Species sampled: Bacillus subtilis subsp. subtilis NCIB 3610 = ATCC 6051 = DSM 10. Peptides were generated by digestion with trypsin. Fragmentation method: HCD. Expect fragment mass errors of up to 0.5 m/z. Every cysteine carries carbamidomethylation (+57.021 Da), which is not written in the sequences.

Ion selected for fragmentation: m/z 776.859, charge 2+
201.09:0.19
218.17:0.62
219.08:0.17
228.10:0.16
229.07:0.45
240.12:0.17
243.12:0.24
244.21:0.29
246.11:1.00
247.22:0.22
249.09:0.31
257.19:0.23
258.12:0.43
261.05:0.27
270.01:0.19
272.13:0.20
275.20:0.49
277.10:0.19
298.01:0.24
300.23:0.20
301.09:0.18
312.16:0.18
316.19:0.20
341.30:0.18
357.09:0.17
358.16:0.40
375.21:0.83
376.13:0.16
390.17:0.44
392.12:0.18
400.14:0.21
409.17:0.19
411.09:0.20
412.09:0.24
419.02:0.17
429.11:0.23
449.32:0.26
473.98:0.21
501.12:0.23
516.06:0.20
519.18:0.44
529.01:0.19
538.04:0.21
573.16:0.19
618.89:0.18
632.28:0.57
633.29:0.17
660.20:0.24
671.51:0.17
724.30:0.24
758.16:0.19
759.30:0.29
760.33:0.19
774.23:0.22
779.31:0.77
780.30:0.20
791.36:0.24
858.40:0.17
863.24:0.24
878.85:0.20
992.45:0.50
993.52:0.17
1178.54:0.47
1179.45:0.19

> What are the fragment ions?
218.17 a2, 228.10 b2-H2O, 229.07 b2-NH3, 246.11 b2, 257.19 y2-H2O, 258.12 y2-NH3, 275.20 y2, 357.09 b3-H2O, 358.16 b3-NH3, 375.21 b3, 376.13 b3 M+1, 390.17 y3, 519.18 y4, 632.28 y5, 633.29 y5 M+1, 774.23 b6, 779.31 y6, 780.30 y6 M+1, 992.45 y8, 993.52 y8 M+1, 1178.54 y9, 1179.45 y9 M+1

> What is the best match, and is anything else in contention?
* NMEWNVFLEDQK	high, 99%

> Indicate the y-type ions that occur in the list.
y2, y3, y4, y5, y6, y8 and y9.

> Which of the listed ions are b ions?
b2, b3 and b6.